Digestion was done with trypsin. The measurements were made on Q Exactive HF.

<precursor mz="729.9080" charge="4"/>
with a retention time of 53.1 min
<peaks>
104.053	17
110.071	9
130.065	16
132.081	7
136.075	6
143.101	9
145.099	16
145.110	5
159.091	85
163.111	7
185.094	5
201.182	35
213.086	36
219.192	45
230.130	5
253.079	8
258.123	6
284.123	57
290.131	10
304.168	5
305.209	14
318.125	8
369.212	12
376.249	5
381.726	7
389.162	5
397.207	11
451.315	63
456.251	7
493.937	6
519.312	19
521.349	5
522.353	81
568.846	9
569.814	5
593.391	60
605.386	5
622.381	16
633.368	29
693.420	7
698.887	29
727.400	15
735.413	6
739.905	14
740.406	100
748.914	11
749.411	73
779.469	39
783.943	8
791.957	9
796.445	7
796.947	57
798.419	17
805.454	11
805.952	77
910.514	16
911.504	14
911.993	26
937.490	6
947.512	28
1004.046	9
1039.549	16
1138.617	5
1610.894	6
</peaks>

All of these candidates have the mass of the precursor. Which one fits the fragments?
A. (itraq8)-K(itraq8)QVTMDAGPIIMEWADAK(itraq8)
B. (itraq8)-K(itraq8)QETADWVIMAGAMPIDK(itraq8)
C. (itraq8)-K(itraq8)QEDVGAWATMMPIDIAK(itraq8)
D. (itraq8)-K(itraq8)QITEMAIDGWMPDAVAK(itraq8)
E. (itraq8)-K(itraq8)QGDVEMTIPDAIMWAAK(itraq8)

(itraq8)-K(itraq8)QGDVEMTIPDAIMWAAK(itraq8), labeled E.

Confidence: 0.99
Matched peaks:
immonium M: 104.053
immonium W: 159.091
PD internal: 213.086
WA-CO internal: 230.130
WA internal: 258.123
PDA internal: 284.123
MW-CO internal: 290.131
cleaved tag: 305.209
MW internal: 318.125
y4-NH3^2+: 381.726
MWA internal: 389.162
IPDA internal: 397.207
y1: 451.315
b4^2+: 519.312
y2: 522.353
b5^2+: 568.846
y3: 593.391
b6^2+: 633.368
b7^2+: 698.887
b8-H2O^2+: 740.406
b8^2+: 749.411
y4: 779.469
b9-H2O^2+: 796.947
b9^2+: 805.952
y5: 910.514
b11^2+: 911.993
b12^2+: 947.512
b13^2+: 1004.046
b9: 1610.894